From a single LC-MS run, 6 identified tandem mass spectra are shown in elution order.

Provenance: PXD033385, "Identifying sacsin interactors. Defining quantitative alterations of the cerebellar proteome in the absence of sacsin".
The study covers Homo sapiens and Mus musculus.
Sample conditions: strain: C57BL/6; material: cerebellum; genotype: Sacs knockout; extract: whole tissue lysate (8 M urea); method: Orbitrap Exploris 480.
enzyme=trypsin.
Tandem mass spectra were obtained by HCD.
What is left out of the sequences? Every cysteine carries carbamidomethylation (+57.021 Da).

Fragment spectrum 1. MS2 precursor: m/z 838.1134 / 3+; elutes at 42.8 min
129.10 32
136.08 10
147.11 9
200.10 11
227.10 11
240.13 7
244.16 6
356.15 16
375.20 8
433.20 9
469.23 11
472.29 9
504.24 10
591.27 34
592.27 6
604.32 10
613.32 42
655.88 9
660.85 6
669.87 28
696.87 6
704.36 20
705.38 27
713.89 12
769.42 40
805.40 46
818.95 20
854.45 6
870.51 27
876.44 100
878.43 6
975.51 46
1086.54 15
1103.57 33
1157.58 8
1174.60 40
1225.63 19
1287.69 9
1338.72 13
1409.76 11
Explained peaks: y9 at 876.44 | y8 at 805.40 | y10 at 975.51 | b11++ at 613.32 | y12 at 1174.60 | b14++ at 769.42 | y6 at 591.27 | y11 at 1103.57 | y1-H2O at 129.10 | b12++ at 669.87 | b13++ at 705.38 | b8 at 870.51 | b15++ at 818.95 | y7 at 704.36 | b11 at 1225.63 | int(PEE) at 356.15 | y11-NH3 at 1086.54 | b12 at 1338.72 | int(AQ) at 200.10 | int(PEEI) at 469.23 | int(PE) at 227.10 | b13 at 1409.76 | b11-H2O++ at 604.32 | y5 at 504.24 | y1 at 147.11 | y4 at 433.20 | y13 at 1287.69 | b4 at 472.29 | y12-NH3 at 1157.58 | b2-NH3 at 240.13 | b13-NH3++ at 696.87 | b12-H2O++ at 660.85
Suggested sequence: KQSKPVTTPEEIAQVATISANGDK
Posterior probability: 0.99

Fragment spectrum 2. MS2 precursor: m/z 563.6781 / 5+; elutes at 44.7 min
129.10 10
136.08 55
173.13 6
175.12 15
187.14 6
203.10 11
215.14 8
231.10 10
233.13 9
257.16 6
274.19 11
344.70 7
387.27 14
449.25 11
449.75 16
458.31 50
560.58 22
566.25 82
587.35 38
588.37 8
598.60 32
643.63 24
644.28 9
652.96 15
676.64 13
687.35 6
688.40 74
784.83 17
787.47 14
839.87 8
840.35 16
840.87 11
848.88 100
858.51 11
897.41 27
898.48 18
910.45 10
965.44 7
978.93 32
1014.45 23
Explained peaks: b14++ at 848.88 | b14+++ at 566.25 | y6 at 688.40 | imm Y at 136.08 | y4 at 458.31 | y5 at 587.35 | b16++ at 978.93 | b15+++ at 598.60 | b15++ at 897.41 | b17++ at 1014.45 | y1 at 175.12 | b16+++ at 652.96 | y7 at 787.47 | y3 at 387.27 | b17+++ at 676.64 | int(TE-CO) at 203.10 | y2 at 274.19 | y8 at 858.51 | int(TE) at 231.10 | b14-H2O++ at 839.87 | y6++ at 344.70 | y2-NH3 at 257.16
Suggested sequence: KGYFEDRRPSANCDPYAVTEAIVR
Posterior probability: 0.90

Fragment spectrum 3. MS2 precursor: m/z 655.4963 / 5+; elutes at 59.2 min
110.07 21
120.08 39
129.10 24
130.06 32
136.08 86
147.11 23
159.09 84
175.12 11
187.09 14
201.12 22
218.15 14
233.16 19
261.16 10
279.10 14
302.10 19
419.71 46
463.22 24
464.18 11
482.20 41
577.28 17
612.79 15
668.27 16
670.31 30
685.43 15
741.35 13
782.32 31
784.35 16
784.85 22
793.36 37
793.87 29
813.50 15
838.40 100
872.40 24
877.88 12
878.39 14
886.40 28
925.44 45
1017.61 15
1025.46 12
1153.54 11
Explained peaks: y8 at 838.40 | imm Y at 136.08 | imm W at 159.09 | y8++ at 419.71 | y9 at 925.44 | b5 at 482.20 | imm F at 120.08 | b14++ at 793.36 | b7 at 782.32 | y6 at 670.31 | b15++ at 886.40 | y9++ at 463.22 | y1-H2O at 129.10 | y1 at 147.11 | b14-NH3++ at 784.85 | y2-NH3 at 201.12 | imm H at 110.07 | int(DAD) at 302.10 | y11++ at 577.28 | b14-H2O++ at 784.35 | b6 at 668.27 | y12++ at 612.79 | int(YD) at 279.10 | b15-NH3++ 13C at 878.39 | y2 at 218.15 | y7 at 741.35 | b15-NH3++ at 877.88 | y11 at 1153.54 | b5-H2O at 464.18
Suggested sequence: HGESAWNLENRFSGWYDADLSPAGHEEAK
Posterior probability: 0.90

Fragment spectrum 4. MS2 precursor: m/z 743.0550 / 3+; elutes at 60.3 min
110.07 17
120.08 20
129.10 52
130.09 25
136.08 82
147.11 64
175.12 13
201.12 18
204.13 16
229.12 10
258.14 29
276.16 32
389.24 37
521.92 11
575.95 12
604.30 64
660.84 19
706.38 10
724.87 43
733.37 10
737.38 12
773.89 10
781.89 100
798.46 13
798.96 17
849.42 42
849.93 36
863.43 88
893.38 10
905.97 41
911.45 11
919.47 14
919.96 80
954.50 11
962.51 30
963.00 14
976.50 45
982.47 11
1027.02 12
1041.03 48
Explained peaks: b13++ at 781.89 | b14++ at 863.43 | imm Y at 136.08 | b15++ at 919.96 | y1 at 147.11 | b10++ at 604.30 | y1-H2O at 129.10 | b17++ at 1041.03 | b16++ at 976.50 | b12++ at 724.87 | y3 at 389.24 | y2 at 276.16 | y2-H2O at 258.14 | y1-NH3 at 130.09 | b11++ at 660.84 | int(DL-CO) at 201.12 | prec-NH3+++ at 737.38 | y17-H2O++ at 1027.02 | y16++ at 954.50 | b15-NH3++ at 911.45 | int(DL) at 229.12
Suggested sequence: RYRGPGIYEDLQNYILEK
Posterior probability: 0.99

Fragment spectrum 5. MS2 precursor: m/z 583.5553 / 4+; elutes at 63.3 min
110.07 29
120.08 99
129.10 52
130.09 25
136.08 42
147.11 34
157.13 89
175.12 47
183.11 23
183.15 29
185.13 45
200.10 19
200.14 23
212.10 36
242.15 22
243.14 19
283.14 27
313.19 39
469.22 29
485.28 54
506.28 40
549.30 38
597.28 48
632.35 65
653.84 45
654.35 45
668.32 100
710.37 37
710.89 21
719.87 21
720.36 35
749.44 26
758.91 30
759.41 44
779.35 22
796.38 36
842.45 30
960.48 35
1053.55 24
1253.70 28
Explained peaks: y5 at 668.32 | a2 at 157.13 | y4 at 597.28 | y1 at 175.12 | b2 at 185.13 | b14-H2O++ at 759.41 | imm Y at 136.08 | b3 at 313.19 | y6 at 796.38 | y16++ at 960.48 | y3 at 469.22 | b11 at 1253.70 | int(PNA) at 283.14 | y6-NH3 at 779.35
Suggested sequence: ALQVGCLLRLEPNAQAQMYR
Posterior probability: 0.90

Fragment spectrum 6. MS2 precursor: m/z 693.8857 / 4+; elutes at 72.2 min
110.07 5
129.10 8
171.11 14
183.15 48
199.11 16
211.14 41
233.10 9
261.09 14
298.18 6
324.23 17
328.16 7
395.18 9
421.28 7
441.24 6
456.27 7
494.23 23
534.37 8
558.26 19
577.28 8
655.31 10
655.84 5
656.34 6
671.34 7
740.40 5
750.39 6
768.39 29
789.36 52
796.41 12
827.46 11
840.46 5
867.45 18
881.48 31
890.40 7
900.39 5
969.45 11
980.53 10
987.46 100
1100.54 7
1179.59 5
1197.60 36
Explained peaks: b8 at 867.45 | b7 at 796.41 | y8 at 827.46 | b9 at 980.53 | y1-H2O at 129.10 | b3 at 456.27 | imm H at 110.07 | y15++ at 840.46
Suggested sequence: RWLPAGDALLQM[+15.9949]ITIHLPSPVTAQK
Posterior probability: 0.90